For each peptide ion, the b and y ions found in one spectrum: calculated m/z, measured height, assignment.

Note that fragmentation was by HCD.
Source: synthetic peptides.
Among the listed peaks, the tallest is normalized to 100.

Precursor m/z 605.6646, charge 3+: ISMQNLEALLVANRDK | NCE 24
147.113	2	y1
201.123	24	b2
532.284	1	y4
564.822	7	y10^2
603.321	6	y5
621.364	8	y11^2
678.386	19	y12^2
702.389	4	y6
742.415	34	y13^2
777.427	1	b14^2
807.935	66	y14^2
815.473	4	y7
851.451	100	y15^2

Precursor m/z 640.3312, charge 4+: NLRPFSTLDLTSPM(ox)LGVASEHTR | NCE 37
175.119	22	y1
207.116	12	y3^2
228.134	12	b2
276.167	5	y2
384.235	31	b3
405.205	11	y11^3
413.226	18	y3
485.259	5	y9^2
542.268	16	y4
607.303	87	y11^2
628.357	16	b5
629.300	30	y5
700.337	83	y6
701.343	24	y13^2
715.389	19	b6
799.406	37	y7
816.436	49	b7
856.427	100	y8
929.520	12	b8
969.511	69	y9
1044.547	95	b9
1116.547	12	y10
1213.599	14	y11

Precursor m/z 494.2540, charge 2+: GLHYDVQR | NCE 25
171.113	1	b2
175.119	4	y1
303.178	2	y2
308.172	21	b3
402.246	7	y3
409.201	100	y6^2
465.743	4	y7^2
471.235	3	b4
517.273	12	y4
586.262	4	b5
680.336	37	y5
685.330	1	b6
813.389	1	b7
817.395	7	y6

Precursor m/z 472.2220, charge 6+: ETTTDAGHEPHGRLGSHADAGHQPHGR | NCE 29
231.098	4	b2
232.140	9	y2
233.630	29	y4^2
287.148	3	y8^3
297.659	7	y5^2
349.169	10	y10^3
366.188	5	y6^2
369.199	8	y3
394.699	5	y7^2
423.866	5	y12^3
430.218	27	y8^2
463.876	11	b13^3
466.252	100	y4
487.731	22	y9^2
523.250	17	y10^2
551.609	6	y16^3
594.311	13	y5
595.275	6	b17^3
597.295	8	y17^3
629.646	22	y18^3
635.295	6	y12^2
672.660	9	y19^3
737.353	4	y21^3

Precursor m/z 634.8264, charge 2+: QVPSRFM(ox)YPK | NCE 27
147.113	5	y1
228.134	34	b2
244.166	35	y2
407.229	7	y3
513.247	4	b8^2
521.263	74	y8^2
561.774	4	b9^2
570.797	5	y9^2
862.424	5	b7
944.466	5	y7
1025.487	27	b8
1041.519	100	y8
1140.587	4	y9

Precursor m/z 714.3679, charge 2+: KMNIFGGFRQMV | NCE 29
118.086	33	y1
260.143	10	b2
374.186	11	b3
487.270	20	b4
533.286	10	y4
634.338	11	b5
655.828	46	b11^2
691.360	11	b6
737.376	15	y6
794.398	62	y7
941.466	100	y8
1054.550	29	y9
1168.593	43	y10
1299.634	25	y11

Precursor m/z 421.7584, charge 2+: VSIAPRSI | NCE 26
132.102	1	y1
187.108	32	b2
219.134	1	y2
236.648	5	y4^2
272.166	5	y5^2
300.192	7	b3
328.708	5	y6^2
356.211	1	b7^2
371.229	4	b4
372.224	2	y7^2
375.235	1	y3
472.288	86	y4
543.325	100	y5
624.383	1	b6
656.409	88	y6
711.415	1	b7
743.441	78	y7

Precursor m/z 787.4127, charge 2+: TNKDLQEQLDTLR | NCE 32
175.119	29	y1
216.098	23	b2
288.203	9	y2
344.193	12	b3
389.251	72	y3
459.220	55	b4
504.278	33	y4
572.304	24	b5
617.362	26	y5
679.867	67	y11^2
700.357	11	b12^2
700.362	11	b6
736.889	14	y12^2
745.420	48	y6
829.405	7	b7
874.463	93	y7
957.464	2	b8
1002.521	88	y8
1070.548	2	b9
1115.605	83	y9
1185.575	6	b10
1230.632	100	y10
1358.727	15	y11

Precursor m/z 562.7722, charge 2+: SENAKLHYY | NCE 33
182.081	29	y1
217.082	100	b2
331.125	32	b3
345.145	65	y2
362.195	2	y5^2
390.704	33	b7^2
397.713	9	y6^2
402.162	19	b4
454.735	28	y7^2
472.235	16	b8^2
482.203	59	y3
519.256	5	y8^2
530.257	10	b5
595.287	24	y4
643.341	30	b6
723.382	35	y5
780.400	80	b7
794.420	29	y6
908.462	50	y7
943.463	4	b8